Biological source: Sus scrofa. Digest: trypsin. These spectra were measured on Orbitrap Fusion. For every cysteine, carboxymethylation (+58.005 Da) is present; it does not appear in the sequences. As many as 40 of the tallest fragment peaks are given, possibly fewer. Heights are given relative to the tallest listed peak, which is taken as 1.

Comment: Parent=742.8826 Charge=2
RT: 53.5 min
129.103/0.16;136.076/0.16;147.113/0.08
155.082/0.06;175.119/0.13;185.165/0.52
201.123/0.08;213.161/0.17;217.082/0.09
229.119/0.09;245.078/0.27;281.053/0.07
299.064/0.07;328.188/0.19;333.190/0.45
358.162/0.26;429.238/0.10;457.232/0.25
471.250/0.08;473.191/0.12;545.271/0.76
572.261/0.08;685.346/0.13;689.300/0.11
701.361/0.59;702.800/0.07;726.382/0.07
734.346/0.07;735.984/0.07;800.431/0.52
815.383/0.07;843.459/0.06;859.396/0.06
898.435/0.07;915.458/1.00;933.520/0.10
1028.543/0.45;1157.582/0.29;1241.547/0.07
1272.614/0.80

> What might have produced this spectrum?
VIDELDVK(+27.99)PDGTR (confidence 90%)

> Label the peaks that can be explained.
175.119 → y1+
333.190 → y3+
545.271 → y5+
701.361 → y6+
800.431 → y7+
915.458 → y8+
1028.543 → y9+
1157.582 → y10+
1272.614 → y11+
213.161 → b2+
328.188 → b3+
457.232 → b4+
685.346 → b6+
898.435 → y8-NH3+
185.165 → a2+
429.238 → a4+
201.123 → internal ID-CO
217.082 → internal DE-CO
229.119 → internal ID
245.078 → internal DE
358.162 → internal IDE
471.250 → internal IDEL
473.191 → internal DELD

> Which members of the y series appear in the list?
y1, y3, y5, y6, y7, y8, y9, y10 and y11.

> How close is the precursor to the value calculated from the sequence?
We calculate m/z 742.8832, so the error is -0.8 ppm.

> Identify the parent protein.
Collagen alpha-3(VI) chain (COL6A3, A0A8D0XST9), residues 861 to 873 (not unique: other genes encoding it, 97).

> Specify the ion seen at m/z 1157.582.
mz=1157.582; ion=y10+; description=the last 10 residues (ELDVKPDGTR), charge 1+